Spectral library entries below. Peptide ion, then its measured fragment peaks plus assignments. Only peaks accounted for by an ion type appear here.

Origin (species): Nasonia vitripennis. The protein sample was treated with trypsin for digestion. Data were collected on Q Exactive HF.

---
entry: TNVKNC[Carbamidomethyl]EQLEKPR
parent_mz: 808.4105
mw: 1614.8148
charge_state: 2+
masses: [175.118,216.098,228.170,272.172,315.166,400.266,529.310,557.305,642.390,651.338,700.863,757.889,770.453,799.408,799.898,846.377,899.496,1059.524,1173.563,1301.662,1344.670]
heights: [17,77,24,41,36,31,10,10,8,51,31,6,18,21,58,6,10,34,100,29,7]
assignment: ["y1","b2","internal VK","y2","b3","y3","y4","b5","y5","y10^2+","y11^2+","y12^2+","y6","precursor-H2O^2+","precursor-NH3^2+","b7","y7","y8","y9","y10","b11"]
Confidence in the match: good, 90%

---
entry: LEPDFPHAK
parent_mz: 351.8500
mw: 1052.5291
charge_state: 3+
masses: [84.045,84.081,86.097,88.040,102.055,110.071,120.081,129.102,130.086,147.112,185.091,201.123,207.123,213.087,215.139,218.150,235.120,243.134,271.141,355.209,360.155,406.206,452.260,599.329,714.356]
heights: [3,17,100,4,8,9,12,19,13,24,9,18,3,16,38,6,8,13,4,9,2,14,18,10,17]
assignment: ["immonium E-H2O","immonium K-NH3","immonium L/I","immonium D","immonium E","immonium H","immonium F","y1-H2O","y1-NH3","y1","internal PD-CO","y2-NH3","internal PH-CO","internal PD","a2","y2","internal PH","b2","y7^3+","y3","internal PDF","y7^2+","y4","y5","y6"]
Confidence in the match: firm, 99%

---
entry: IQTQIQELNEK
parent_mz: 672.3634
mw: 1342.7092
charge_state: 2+
masses: [101.071,102.055,129.102,130.086,147.113,212.103,214.154,215.138,225.123,230.113,242.149,243.134,258.145,325.186,343.195,390.197,471.256,503.283,606.816,607.315,632.324,663.851,742.379,743.358,760.383,873.469,984.503,1001.523,1102.572]
heights: [13,7,100,15,31,9,9,11,23,17,57,10,9,10,15,20,7,17,9,9,19,7,8,15,33,27,9,14,75]
assignment: ["immonium Q","immonium E","y1-H2O","y1-NH3","y1","internal QT-H2O","a2","internal EL-CO","b2-NH3","internal QT","b2","internal EL","y2-H2O","b3-H2O","b3","y3","b4","y4","y10-H2O^2+","y10-H2O^2+ isotope","y5","precursor-NH3^2+","y6-H2O","y6-NH3","y6","y7","y8-NH3","y8","y9"]
Confidence in the match: firm, 99%

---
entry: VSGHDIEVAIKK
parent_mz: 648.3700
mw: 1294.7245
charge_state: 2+
masses: [101.107,102.055,110.071,129.102,130.086,147.113,159.113,187.107,275.207,353.192,358.160,381.187,388.290,496.212,526.806,555.315,590.322,598.833,639.362,687.438,738.336,800.518,837.409,908.447,915.548,1021.529]
heights: [3,8,25,100,12,27,4,3,14,5,3,4,3,7,13,13,3,21,4,3,8,4,8,18,10,10]
assignment: ["immonium K","immonium E","immonium H","y1-H2O","y1-NH3","y1","a2","b2","y2","a4","internal DIE","b4","y3","b5","y9^2+","y10^2+","y11-NH3^2+","y11^2+","precursor-H2O^2+","y6","b7","y7","b8","b9","y8","b10"]
Confidence in the match: firm, 99%

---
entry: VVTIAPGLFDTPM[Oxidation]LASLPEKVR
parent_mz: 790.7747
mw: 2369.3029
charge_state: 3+
masses: [171.149,175.119,187.143,197.128,199.144,201.123,215.138,268.165,282.181,286.176,300.191,371.230,385.242,395.264,413.278,415.232,466.303,530.259,628.377,628.852,631.305,679.378,810.428,828.493,895.476,899.528,912.005,935.000,944.005,979.523,1012.622,1086.589,1192.705,1256.701,1293.749,1357.751,1472.772]
heights: [39,11,22,7,31,13,30,16,34,18,31,7,24,21,9,8,12,27,36,13,11,12,12,27,10,19,45,12,100,30,7,8,30,41,10,15,10]
assignment: ["a2","y1","internal TI-CO","internal TI-H2O","b2","internal VT","internal TI","internal PGL","b3-H2O","internal TIA","b3","y6^2+","internal VTIA","b4-H2O","b4","internal PGLF","b5-H2O","internal PGLFD","y5","y11^2+","internal PGLFDT","y12^2+","y14^2+","y7","y16^2+","y8","y17-CH4SO^2+","y17-H2O^2+","y17^2+","y18^2+","y9","y20^2+","y11-CH4SO","y11","y12-CH4SO","y12","y13"]
Confidence in the match: firm, 99%

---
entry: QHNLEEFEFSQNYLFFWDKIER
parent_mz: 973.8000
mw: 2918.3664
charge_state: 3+
masses: [248.114,249.097,266.124,304.161,363.139,380.166,417.244,430.207,476.226,497.260,545.342,570.794,605.265,622.275,660.366,733.322,734.311,743.318,743.818,824.854,825.348,846.447,873.434,880.386,881.384,898.403,946.968,967.793,968.121,993.516,1009.436,1010.423,1027.442,1085.025,1140.582,1156.506,1157.487,1205.562,1214.073,1253.666,1270.607,1327.633,1416.728,1486.624,1530.772,1745.863]
heights: [16,41,16,11,34,9,11,13,21,11,35,12,21,10,28,11,24,15,16,15,20,50,14,9,20,10,11,18,42,64,18,29,16,11,100,9,14,9,14,54,9,19,22,11,23,12]
assignment: ["b2-H2O","b2-NH3","b2","y2","b3-NH3","b3","y3","internal WDK","b4-NH3","y7^2+","y4","y8^2+","b5-NH3","b10-H2O^2+","y5","b6-H2O","b6-NH3","b12-H2O^2+","b12-NH3^2+","b13-H2O^2+","b13-NH3^2+","y6","y13^2+","b7-H2O","b7-NH3","b7","y14^2+","precursor-H2O^3+","precursor-NH3^3+","y7","b8-H2O","b8-NH3","b8","y16^2+","y8","b9-H2O","b9-NH3","y18-NH3^2+","y18^2+","y9","y19^2+","y20^2+","y10","b12-NH3","y11","y13"]
Confidence in the match: firm, 99%